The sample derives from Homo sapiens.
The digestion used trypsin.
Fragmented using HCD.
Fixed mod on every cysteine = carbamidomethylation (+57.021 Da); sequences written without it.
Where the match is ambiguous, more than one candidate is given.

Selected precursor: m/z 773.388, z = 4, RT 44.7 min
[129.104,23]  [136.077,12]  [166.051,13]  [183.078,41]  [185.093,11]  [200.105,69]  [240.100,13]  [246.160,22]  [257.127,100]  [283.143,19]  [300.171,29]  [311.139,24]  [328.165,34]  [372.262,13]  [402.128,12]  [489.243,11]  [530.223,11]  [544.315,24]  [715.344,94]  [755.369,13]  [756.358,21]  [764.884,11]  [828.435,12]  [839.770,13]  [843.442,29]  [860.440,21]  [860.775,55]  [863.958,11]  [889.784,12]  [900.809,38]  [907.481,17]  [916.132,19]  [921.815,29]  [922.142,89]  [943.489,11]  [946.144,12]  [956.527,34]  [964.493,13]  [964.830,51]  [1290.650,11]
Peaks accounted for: 246.160 -> y2, 489.243 -> y5, 715.344 -> y7, 843.442 -> y8, 956.527 -> y9, 860.440 -> y25+++, 964.493 -> y29+++, 200.105 -> b2, 257.127 -> b3, 328.165 -> b4, 183.078 -> b2-NH3, 240.100 -> b3-NH3, 311.139 -> b4-NH3, 300.171 -> a4, 185.093 -> int. PS, 860.775 -> y25+++ 13C
ID: AQGAPSPSAHM[+15.9949]NLSALAEGQTVLKPEGGEAR
Certainty: 0.90
PTMs: oxidation on M11
Chemical formula: C129H212N40O46S
Observed mass: 3089.523 Da
Residues the ladder does not order: A1-Q2, P5-S6, P7-V22, P25-E26, G27-E29, A30-R31